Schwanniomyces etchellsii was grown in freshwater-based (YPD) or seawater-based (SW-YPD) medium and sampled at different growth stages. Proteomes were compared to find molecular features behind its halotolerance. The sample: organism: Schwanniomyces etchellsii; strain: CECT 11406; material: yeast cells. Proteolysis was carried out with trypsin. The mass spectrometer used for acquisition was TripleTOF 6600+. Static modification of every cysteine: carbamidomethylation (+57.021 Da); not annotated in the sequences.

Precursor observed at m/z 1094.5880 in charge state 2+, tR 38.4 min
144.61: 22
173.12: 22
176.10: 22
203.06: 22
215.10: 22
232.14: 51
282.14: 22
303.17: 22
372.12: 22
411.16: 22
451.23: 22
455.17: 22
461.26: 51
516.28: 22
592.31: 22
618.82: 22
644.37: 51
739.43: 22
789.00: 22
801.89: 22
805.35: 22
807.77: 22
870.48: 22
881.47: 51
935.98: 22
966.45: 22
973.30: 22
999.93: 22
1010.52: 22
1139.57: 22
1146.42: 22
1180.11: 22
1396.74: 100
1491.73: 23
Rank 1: SLFAPYLPQSTLPELIADGR (probable)
Bond coverage: 5 of 19
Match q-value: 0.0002
Order not shown by the fragments: S1-P5, Y6-L7, P8-L12, P13-E14, L15-D18, G19-R20
Peak labels:
  232.14 y2 +GR
  644.37 y6
  870.48 y8 +PE
  1396.74 y13
  516.28 b5